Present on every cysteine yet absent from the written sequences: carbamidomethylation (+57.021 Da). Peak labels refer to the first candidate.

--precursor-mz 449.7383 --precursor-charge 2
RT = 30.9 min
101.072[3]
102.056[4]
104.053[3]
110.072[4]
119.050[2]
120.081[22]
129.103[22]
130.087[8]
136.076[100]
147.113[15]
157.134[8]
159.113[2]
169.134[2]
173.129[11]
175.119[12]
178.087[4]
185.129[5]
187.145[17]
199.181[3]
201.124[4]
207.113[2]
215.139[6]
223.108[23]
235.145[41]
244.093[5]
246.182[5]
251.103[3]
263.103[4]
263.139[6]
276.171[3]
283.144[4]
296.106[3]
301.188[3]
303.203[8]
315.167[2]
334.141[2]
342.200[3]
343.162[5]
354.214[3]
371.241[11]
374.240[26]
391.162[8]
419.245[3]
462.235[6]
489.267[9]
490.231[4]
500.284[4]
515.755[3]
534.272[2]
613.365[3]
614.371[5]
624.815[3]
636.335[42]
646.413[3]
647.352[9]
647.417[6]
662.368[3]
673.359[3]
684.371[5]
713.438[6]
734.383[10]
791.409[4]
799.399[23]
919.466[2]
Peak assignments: {"y1": 147.113, "y2": 246.182, "y3": 303.203, "y4": 374.240, "y5": 489.267, "y6": 636.335, "y7": 799.399, "b2": 263.139, "y1-H2O": 129.103, "y1-NH3": 130.087, "a2": 235.145, "int. DAG": 244.093, "int. FD": 263.103, "int. FDA": 334.141, "int. DAGV": 343.162, "int. FDAG": 391.162, "F immonium": 120.081, "Y immonium": 136.076}
Proposed sequence: VYFDAGVK, 99%
Mass error: +2.7 ppm | Explained intensity: 60% | Backbone bonds with an ion: 7 of 7 | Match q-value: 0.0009

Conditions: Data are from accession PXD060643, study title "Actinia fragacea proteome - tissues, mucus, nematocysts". The material is from Actinia fragacea. Conditions of this sample: extract: SDT buffer protein extract, trypsin digest. Digestion enzyme: trypsin. Setup: Q Exactive HF, HCD.